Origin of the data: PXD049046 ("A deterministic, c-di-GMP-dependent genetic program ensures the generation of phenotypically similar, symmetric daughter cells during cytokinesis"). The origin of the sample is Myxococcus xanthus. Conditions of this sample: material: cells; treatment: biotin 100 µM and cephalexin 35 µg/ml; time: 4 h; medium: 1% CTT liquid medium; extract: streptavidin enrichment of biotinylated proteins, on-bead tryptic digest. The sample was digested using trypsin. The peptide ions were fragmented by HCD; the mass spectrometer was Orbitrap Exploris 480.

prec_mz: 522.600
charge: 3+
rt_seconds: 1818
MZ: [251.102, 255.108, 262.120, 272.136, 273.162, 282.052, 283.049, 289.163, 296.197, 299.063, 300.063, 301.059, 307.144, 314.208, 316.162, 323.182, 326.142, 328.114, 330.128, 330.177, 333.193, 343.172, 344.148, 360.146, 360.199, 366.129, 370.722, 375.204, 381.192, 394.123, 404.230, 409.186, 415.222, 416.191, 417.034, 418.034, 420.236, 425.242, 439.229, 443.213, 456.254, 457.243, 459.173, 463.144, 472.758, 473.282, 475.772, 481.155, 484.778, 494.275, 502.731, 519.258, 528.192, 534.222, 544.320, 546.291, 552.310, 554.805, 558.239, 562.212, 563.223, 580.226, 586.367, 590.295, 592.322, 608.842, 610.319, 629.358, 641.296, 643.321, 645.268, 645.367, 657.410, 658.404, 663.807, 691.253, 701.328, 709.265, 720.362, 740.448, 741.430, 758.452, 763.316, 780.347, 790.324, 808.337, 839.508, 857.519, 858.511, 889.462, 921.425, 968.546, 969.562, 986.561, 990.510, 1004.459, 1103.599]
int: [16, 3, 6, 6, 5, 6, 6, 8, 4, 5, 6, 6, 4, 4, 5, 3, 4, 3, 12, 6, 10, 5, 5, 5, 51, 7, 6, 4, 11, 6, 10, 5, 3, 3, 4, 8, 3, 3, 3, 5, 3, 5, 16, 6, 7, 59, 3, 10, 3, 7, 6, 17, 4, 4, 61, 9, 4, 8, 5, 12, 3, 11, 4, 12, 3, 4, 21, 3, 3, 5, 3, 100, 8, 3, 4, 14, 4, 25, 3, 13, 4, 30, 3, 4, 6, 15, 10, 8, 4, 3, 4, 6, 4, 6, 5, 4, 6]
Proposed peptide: SYDDVEVLTALANR
P(correct): 99%
Chemical formula: C67H108N18O25; Intensity explained: 63%; Bonds covered: 11 of 13; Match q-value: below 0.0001; Residues the ladder does not order: S1-Y2, N13-R14
Annotated peaks:
  251.102 b2
  272.136 y2-NH3
  289.163 y2
  296.197 int. VLT-H2O
  314.208 int. VLT
  330.128 int. DDV
  343.172 y3-NH3
  344.148 int. DVE
  360.199 y3
  366.129 b3
  370.722 y7-H2O^2
  394.123 int. YDD
  443.213 int. DVEV
  456.254 y4-NH3
  459.173 int. DDVE
  463.144 b4-H2O
  473.282 y4
  481.155 b4
  484.778 y9-H2O^2
  544.320 y5
  562.212 b5-H2O
  580.226 b5
  592.322 y11-NH3^2
  645.367 y6
  691.253 b6-H2O
  709.265 b6
  740.448 y7-H2O
  741.430 y7-NH3
  758.452 y7
  790.324 b7-H2O
  808.337 b7
  839.508 y8-H2O
  857.519 y8
  921.425 b8
  968.546 y9-H2O
  986.561 y9
  1004.459 b9-H2O